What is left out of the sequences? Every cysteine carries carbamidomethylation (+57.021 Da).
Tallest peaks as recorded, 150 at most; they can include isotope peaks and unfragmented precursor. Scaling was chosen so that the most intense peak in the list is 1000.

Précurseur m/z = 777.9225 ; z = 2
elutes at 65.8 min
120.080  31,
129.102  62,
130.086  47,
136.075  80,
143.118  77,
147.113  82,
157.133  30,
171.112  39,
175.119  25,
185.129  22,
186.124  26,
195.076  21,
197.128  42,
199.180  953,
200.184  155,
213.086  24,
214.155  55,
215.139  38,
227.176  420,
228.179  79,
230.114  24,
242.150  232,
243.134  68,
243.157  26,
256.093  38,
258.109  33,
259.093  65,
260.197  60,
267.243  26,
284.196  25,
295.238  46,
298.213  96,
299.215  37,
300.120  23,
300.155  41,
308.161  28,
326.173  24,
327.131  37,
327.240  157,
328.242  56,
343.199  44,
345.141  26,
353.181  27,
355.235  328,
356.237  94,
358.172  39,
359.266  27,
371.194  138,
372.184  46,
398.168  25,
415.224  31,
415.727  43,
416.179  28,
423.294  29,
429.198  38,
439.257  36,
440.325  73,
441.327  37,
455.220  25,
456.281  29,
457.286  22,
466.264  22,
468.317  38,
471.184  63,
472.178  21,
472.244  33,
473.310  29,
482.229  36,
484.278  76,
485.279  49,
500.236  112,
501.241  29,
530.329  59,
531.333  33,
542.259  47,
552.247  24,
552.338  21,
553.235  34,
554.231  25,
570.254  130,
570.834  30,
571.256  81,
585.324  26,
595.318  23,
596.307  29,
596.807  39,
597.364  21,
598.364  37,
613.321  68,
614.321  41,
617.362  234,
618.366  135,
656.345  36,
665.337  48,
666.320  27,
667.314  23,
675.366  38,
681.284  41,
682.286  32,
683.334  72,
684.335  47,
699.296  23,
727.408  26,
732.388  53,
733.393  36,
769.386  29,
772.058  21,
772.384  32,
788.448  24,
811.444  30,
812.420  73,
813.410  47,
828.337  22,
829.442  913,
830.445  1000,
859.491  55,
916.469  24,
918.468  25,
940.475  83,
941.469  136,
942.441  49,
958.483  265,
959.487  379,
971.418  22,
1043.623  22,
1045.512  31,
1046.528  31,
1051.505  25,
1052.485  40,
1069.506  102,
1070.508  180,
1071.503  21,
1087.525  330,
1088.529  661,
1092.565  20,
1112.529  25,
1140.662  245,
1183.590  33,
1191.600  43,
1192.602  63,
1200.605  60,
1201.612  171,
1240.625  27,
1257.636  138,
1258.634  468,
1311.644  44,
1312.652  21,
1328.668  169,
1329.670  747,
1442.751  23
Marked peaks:
* 129.102 = y(1)-H2O
* 130.086 = y(1)-NH3
* 143.118 = GL-CO internal
* 147.113 = y(1)
* 157.133 = IA-CO internal
* 171.112 = GL internal
* 185.129 = IA internal
* 199.180 = a(2)
* 200.184 = a(2) M+1
* 213.086 = PD internal
* 215.139 = LE-CO internal
* 227.176 = b(2)
* 228.179 = b(2) M+1
* 242.150 = IAG internal
* 243.134 = LE internal
* 259.093 = EE internal
* 260.197 = y(2)
* 298.213 = b(3)
* 299.215 = b(3) M+1
* 300.120 = PDS internal
* 300.155 = GLE internal
* 327.240 = a(4)
* 328.242 = a(4) M+1
* 355.235 = b(4)
* 356.237 = b(4) M+1
* 358.172 = SGNV internal
* 359.266 = y(3)
* 371.194 = AGLE internal
* 415.224 = y(8)++
* 429.198 = GLEE internal
* 440.325 = a(5)
* 441.327 = a(5) M+1
* 456.281 = y(4)-NH3
* 468.317 = b(5)
* 471.184 = PDSGN internal
* 473.310 = y(4)
* 530.329 = y(5)
* 531.333 = y(5) M+1
* 570.254 = PDSGNV internal
* 571.256 = PDSGNV internal M+1
* 597.364 = b(6)
* 617.362 = y(6)
* 618.366 = y(6) M+1
* 732.388 = y(7)
* 733.393 = y(7) M+1
* 812.420 = y(8)-NH3
* 829.442 = y(8)
* 940.475 = y(9)-H2O
* 958.483 = y(9)
* 1070.508 = y(10)-NH3
* 1071.503 = y(10)-NH3 M+1
* 1087.525 = y(10)
* 1183.590 = y(11)-NH3
* 1200.605 = y(11)
* 1257.636 = y(12)
* 1311.644 = y(13)-NH3
* 1312.652 = y(13)-NH3 M+1
* 1328.668 = y(13)
Candidate: IIAGLEEPDSGNVIK, very high, 99%
Molecular formula: C68H115N17O24 | Theoretical neutral mass: 1553.8301 Da | Cleavages seen: 13 of 14 | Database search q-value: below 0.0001 | Source protein: ABC transporter F member 5 (KIW84_052087, A0A9D5AEN5) | Protein's organism: Pisum sativum | Residues the ladder does not order: none

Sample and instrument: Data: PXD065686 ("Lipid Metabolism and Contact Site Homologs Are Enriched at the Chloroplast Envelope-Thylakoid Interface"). Material from Lathyrus oleraceus was analysed. Experimental condition: material: chloroplast membrane fraction; extract: sucrose gradient membrane fraction, in-gel tryptic digest. Cleaved with trypsin. Spectrometer: Orbitrap Eclipse.